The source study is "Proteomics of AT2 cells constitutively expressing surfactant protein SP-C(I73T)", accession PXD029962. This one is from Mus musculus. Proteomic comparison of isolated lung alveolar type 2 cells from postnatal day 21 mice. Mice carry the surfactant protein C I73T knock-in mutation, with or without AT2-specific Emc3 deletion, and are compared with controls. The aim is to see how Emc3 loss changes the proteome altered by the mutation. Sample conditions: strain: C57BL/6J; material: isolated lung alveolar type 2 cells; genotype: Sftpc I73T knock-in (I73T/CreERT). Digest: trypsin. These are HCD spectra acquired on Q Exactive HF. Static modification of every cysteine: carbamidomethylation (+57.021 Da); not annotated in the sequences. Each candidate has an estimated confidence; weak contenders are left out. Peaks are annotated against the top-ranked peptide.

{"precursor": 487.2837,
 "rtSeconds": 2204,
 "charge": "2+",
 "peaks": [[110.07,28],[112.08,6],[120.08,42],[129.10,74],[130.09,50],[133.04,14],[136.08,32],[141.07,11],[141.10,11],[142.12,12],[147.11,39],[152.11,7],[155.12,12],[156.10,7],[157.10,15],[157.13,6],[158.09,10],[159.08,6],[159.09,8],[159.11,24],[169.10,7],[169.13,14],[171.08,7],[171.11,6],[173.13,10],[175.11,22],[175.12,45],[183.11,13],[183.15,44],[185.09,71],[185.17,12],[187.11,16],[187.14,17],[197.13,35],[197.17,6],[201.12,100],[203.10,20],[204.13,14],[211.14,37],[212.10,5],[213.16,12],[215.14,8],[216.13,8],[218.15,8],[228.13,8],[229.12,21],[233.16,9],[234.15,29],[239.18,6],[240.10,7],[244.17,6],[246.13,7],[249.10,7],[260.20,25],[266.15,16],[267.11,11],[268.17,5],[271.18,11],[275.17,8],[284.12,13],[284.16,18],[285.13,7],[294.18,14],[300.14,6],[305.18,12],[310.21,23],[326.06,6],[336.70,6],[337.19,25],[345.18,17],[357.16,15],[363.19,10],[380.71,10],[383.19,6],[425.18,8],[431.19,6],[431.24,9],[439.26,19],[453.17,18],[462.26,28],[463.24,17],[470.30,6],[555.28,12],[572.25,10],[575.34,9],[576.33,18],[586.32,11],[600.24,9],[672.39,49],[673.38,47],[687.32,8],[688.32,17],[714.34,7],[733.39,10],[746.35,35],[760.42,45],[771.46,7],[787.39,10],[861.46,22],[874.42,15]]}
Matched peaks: [(129.10, "y1-H2O"), (130.09, "y1-NH3"), (147.11, "y1"), (175.11, "a2"), (185.09, "b2-H2O"), (203.10, "b2"), (216.13, "y2-H2O"), (234.15, "y2"), (284.16, "b3-H2O"), (310.21, "internal VPI"), (336.70, "y6 2+"), (345.18, "y3-H2O"), (363.19, "y3"), (439.26, "internal PIVE"), (462.26, "y4"), (575.34, "y5"), (672.39, "y6"), (771.46, "y7")]
Best hit: TTVPIVESK
Match probability: 99%
Modified residues: none; Chemical formula: C43H76N10O15; Calculated mass: 972.5492 Da; Explained intensity: 28%; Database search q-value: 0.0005; Protein match: THO complex subunit 2 (Thoc2, B1AZI6); Protein positions: 1344-1352; Species: Mus musculus; Order not shown by the fragments: none